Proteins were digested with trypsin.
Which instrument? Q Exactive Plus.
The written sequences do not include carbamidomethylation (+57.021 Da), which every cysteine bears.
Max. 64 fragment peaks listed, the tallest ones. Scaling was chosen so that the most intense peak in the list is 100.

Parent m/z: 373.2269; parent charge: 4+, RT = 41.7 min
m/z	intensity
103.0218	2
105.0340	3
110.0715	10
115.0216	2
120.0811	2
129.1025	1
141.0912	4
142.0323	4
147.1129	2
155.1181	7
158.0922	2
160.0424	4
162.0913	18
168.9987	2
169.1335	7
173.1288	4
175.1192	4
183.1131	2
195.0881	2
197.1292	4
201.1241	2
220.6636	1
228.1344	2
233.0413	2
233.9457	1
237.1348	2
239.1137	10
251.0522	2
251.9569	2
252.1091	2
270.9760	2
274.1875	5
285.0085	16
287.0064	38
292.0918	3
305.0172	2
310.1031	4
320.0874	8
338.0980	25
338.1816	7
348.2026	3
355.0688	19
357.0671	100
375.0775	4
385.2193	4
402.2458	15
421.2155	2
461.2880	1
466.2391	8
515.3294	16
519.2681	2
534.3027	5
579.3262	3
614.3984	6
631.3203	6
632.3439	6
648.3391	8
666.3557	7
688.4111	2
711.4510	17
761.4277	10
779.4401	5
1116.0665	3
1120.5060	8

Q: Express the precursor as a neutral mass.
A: Result 1488.878 Da; calc: (m/z − 1.00728) × 4.

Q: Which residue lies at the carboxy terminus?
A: R (arginine).

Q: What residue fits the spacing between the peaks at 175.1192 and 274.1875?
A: Observed difference: 99.0683. Matching residue: valine (V). Residue mass: 99.0684.

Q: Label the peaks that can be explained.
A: y6 711.4510 | y4 515.3294 | y3 402.2458 | b2 239.1137 | imm. H 110.0715 | b7-H2O 761.4277 | b4 466.2391 | b3 338.1816 | b6 666.3557 | y5 614.3984 | b7 779.4401 | y2 274.1875 | y1 175.1192 | y3-NH3 385.2193 | b5 579.3262 | y1-NH3 158.0922

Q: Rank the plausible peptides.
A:
1) THVQLSLPVLQVR, 0.99

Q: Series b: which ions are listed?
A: b2, b3, b4, b5, b6 and b7.

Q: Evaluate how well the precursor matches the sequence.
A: Referenced to the computed m/z of 373.2267, the error is +0.6 ppm.

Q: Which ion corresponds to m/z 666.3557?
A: That's b6 at m/z 666.3557, in other words the first 6 residues (THVQLS), charge 1+.